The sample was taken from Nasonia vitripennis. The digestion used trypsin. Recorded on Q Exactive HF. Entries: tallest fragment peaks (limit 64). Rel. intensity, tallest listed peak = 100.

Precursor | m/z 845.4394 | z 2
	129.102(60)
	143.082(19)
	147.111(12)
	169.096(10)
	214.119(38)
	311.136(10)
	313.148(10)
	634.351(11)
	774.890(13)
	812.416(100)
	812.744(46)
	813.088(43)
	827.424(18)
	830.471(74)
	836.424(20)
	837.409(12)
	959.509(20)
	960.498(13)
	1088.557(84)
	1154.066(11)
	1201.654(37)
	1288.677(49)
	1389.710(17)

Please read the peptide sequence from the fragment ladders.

Precursor at m/z 845.4394 and 2+, hence neutral mass 1688.864 Da.

y-ion ladder, read starting at the C-terminus, from H2O plus a proton (19.018):
y1 147.111: +128.093 = K
y(n) 634.351: +487.240 = a gap that this step does not resolve
y(n) 830.471: +196.120 = tentatively P + V, order unknown
y(n) 959.509: +129.038 = E
y(n) 1088.557: +129.048 = E
y(n) 1201.654: +113.097 = L/I
y(n) 1288.677: +87.023 = S
y(n) 1389.710: +101.033 = T
MH+ minus the last y ion: 300.16 = a gap that this step does not resolve

The b ions, taken from the N-terminus, build up from a proton (1.007):
b2 143.082: +142.075 = possibly A + A
b3 214.119: +71.037 = A

b 214.119 plus y 1389.710 differs from the neutral mass plus two protons by 87.05 = S

Putting the steps together: <142.075>ASTSLEE<196.120><487.240>K. This is not a full sequence. Read L as L or I.

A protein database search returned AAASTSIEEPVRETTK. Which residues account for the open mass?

142.075 Da is AA, whose residues add up to 142.074.
196.120 Da is PV, whose residues add up to 196.121.
487.240 Da is RETT, whose residues add up to 487.239.
The whole peptide comes to 1688.858 Da, against 1688.864 measured.

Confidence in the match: 0.99
Labelled peaks: {"y1-H2O": 129.102, "b2": 143.082, "y1": 147.111, "b3": 214.119, "y5": 634.351, "y7": 830.471, "prec-H2O(2+)": 836.424, "y8": 959.509, "y9": 1088.557, "y10": 1201.654, "y11": 1288.677, "y12": 1389.710}